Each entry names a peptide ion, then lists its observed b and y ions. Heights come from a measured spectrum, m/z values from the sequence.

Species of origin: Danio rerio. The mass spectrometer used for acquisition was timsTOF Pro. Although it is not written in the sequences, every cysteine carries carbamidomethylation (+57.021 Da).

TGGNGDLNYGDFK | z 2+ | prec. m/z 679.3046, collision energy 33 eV
m=216.098 i=44 "b3"
m=294.181 i=100 "y2"
m=330.141 i=34 "b4"
m=387.162 i=19 "b5"
m=409.208 i=36 "y3"
m=466.230 i=63 "y4"
m=502.189 i=16 "b6"
m=615.273 i=41 "b7"
m=629.293 i=69 "y5"
m=729.316 i=28 "b8"
m=743.336 i=57 "y6"
m=856.420 i=57 "y7"
m=971.447 i=32 "y8"
m=1028.468 i=56 "y9"
m=1064.428 i=8 "b11"
m=1142.511 i=13 "y10"
m=1256.554 i=7 "y12"

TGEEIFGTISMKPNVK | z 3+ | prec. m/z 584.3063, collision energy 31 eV
m=288.119 i=28 "b3"
m=402.226 i=42 "y7^2"
m=417.162 i=20 "b4"
m=457.277 i=100 "y4"
m=458.768 i=39 "y8^2"
m=530.246 i=42 "b5"
m=537.802 i=41 "y10^2"
m=585.372 i=7 "y5"
m=611.337 i=64 "y11^2"
m=667.879 i=20 "y12^2"
m=716.412 i=16 "y6"
m=732.400 i=47 "y13^2"
m=734.336 i=23 "b7"
m=796.921 i=57 "y14^2"
m=803.444 i=21 "y7"
m=825.432 i=35 "y15^2"
m=916.528 i=39 "y8"
m=1017.576 i=7 "y9"
m=1074.598 i=8 "y10"
m=1221.666 i=8 "y11"

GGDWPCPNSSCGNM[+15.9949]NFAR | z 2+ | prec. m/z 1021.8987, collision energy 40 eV
m=246.156 i=37 "y2"
m=393.224 i=37 "y3"
m=416.156 i=64 "b4"
m=507.267 i=100 "y4"
m=513.209 i=24 "b5"
m=673.240 i=70 "b6"
m=768.346 i=43 "y6"
m=825.367 i=37 "y7"
m=884.336 i=25 "b8"
m=985.398 i=17 "y8"
m=1058.400 i=12 "b10"
m=1273.505 i=26 "y11"
m=1370.558 i=30 "y12"

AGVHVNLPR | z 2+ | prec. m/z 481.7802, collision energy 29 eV
m=228.134 i=18 "b3"
m=272.172 i=19 "y2"
m=365.193 i=21 "b4"
m=385.256 i=20 "y3"
m=464.262 i=21 "b5"
m=499.299 i=100 "y4"
m=578.305 i=7 "b6"
m=598.367 i=69 "y5"
m=691.389 i=2 "b7"
m=735.426 i=44 "y6"
m=834.494 i=8 "y7"
m=891.516 i=8 "y8"

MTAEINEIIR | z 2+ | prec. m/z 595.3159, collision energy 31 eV
m=233.095 i=69 "b2"
m=288.203 i=64 "y2"
m=401.287 i=50 "y3"
m=433.175 i=27 "b4"
m=530.330 i=57 "y4"
m=644.373 i=100 "y5"
m=757.457 i=77 "y6"
m=886.499 i=42 "y7"
m=957.536 i=81 "y8"
m=1058.584 i=14 "y9"

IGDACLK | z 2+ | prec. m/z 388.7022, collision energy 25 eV
m=260.197 i=45 "y2"
m=286.140 i=4 "b3"
m=357.177 i=8 "b4"
m=420.228 i=48 "y3"
m=491.265 i=27 "y4"
m=517.208 i=22 "b5"
m=606.292 i=36 "y5"
m=663.313 i=100 "y6"

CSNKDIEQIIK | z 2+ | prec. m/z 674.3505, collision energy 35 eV
m=260.197 i=96 "y2"
m=362.113 i=88 "b3"
m=490.208 i=45 "b4"
m=501.340 i=70 "y4"
m=605.235 i=100 "b5"
m=630.382 i=95 "y5"
m=718.319 i=38 "b6"
m=743.466 i=23 "y6"
m=847.361 i=38 "b7"
m=858.493 i=91 "y7"
m=975.420 i=61 "b8"
m=986.588 i=34 "y8"
m=1088.504 i=61 "b9"